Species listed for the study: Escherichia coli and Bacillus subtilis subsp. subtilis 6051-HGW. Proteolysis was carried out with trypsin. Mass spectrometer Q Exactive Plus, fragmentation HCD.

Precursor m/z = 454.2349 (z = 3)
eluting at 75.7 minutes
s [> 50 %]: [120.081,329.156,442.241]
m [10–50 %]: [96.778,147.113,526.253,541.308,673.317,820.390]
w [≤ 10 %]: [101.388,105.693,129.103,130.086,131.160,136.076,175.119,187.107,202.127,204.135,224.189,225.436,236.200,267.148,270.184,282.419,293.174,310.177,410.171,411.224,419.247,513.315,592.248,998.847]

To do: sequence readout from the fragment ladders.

For precursor m/z 454.2349 and charge 3+: neutral mass 1359.683 Da.

y series (read from the C-terminus; start 19.018, water plus a proton):
y1 147.113: +128.095 = K
y2 310.177: +163.064 = Y
y3 411.224: +101.047 = T
y4 526.253: +115.029 = D
y5 673.317: +147.064 = F
y6 820.390: +147.073 = F
Step from the final y ion to the whole peptide (MH+): 540.30 = a gap (residues unknown)

b ions read from the N-terminal end; the starting point is a proton (1.007):
b? 329.156: +328.149 = a gap (residues unknown)
b? 442.241: +113.085 = L/I
b? 541.308: +99.067 = V

Together the steps give <328.149>LVFFDTYK, with each open stretch written as its mass. Each L may be isoleucine.

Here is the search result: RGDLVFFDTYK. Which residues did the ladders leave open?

RGD accounts for the 328.149 gap (calc. 328.150).
The whole peptide comes to 1359.682 Da, against 1359.683 measured.

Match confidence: near certain, 99%
Matched peaks: 120.081 [Imm-F], 129.103 [y1-H2O], 130.086 [y1-NH3], 136.076 [Imm-Y], 147.113 [y1], 310.177 [y2], 329.156 [b3], 410.171 [internal FFD], 411.224 [y3], 442.241 [b4], 513.315 [a5], 526.253 [y4], 541.308 [b5], 673.317 [y5], 820.390 [y6]